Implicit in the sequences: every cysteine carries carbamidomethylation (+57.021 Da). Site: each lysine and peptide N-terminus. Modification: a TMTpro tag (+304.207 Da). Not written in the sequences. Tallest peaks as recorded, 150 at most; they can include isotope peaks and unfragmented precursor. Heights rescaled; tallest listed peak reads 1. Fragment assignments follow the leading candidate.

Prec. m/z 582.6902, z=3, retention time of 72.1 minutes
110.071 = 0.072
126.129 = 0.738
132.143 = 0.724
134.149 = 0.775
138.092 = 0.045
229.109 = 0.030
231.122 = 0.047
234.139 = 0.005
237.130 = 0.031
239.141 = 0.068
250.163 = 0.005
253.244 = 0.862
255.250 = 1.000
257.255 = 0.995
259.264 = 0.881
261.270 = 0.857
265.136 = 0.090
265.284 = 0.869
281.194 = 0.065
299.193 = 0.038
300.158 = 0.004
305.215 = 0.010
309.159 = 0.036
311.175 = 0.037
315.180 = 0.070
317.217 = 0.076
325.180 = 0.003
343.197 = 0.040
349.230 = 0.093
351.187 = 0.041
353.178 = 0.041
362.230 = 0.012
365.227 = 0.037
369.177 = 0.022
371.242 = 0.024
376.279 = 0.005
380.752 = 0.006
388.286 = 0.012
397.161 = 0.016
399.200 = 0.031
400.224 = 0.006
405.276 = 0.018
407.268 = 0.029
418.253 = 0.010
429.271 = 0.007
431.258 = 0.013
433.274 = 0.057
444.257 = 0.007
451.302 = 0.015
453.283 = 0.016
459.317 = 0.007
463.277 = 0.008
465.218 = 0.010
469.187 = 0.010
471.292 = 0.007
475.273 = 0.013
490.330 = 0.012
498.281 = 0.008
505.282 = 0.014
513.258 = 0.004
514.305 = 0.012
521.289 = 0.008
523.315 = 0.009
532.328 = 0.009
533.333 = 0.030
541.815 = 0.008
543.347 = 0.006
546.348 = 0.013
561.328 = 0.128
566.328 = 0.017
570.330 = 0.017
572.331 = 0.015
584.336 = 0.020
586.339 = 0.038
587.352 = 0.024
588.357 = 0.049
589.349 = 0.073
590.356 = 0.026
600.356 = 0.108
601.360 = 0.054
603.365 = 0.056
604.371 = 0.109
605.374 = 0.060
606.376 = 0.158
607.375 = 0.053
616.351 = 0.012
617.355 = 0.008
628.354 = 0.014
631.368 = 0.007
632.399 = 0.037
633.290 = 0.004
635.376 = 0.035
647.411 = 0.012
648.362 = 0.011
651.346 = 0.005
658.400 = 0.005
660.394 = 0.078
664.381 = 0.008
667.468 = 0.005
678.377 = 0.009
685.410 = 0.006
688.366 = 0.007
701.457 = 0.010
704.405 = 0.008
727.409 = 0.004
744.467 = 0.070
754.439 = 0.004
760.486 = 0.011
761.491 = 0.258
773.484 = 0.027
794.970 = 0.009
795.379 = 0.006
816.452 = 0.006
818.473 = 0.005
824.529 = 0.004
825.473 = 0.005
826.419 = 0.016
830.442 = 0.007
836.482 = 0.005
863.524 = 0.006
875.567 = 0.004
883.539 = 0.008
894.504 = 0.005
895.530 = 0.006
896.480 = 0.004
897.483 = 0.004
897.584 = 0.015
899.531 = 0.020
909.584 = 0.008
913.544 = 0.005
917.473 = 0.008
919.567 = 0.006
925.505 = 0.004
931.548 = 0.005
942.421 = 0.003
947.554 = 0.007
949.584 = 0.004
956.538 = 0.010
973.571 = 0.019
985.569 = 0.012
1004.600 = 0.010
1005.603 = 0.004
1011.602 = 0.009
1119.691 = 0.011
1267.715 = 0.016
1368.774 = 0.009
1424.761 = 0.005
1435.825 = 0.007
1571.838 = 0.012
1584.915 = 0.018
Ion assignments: 761.49 (y(4)), 973.57 (y(6)), 362.23 (b(1)), 433.27 (b(2)), 561.33 (b(3)), 660.39 (b(4)), 773.48 (b(5)), 985.57 (b(7)), 647.41 (y(3)-NH3), 744.47 (y(4)-NH3), 956.54 (y(6)-NH3), 405.28 (a(2)), 533.33 (a(3)), 632.40 (a(4)), 305.22 (whole tag), 126.13 (reporter ion), 132.14 (reporter ion), 134.15 (reporter ion)
Top candidate: GAQVLPDPGKR
Match probability: 90%
Mods: only the fixed ones | Mass error: +2.4 ppm | Share of listed intensity explained: 27% | Protein's organism: Cricetulus griseus | Precursor neutral mass: 1745.049 Da

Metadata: The biological source of the sample is Cricetulus griseus. Conditions of this sample: run type: fraction series; strain: CHO-K1 GS; material: cells; extract: tryptic peptides, high pH reversed-phase fraction; fraction: fraction 3. Proteolysis: trypsin. Which instrument? timsTOF Pro.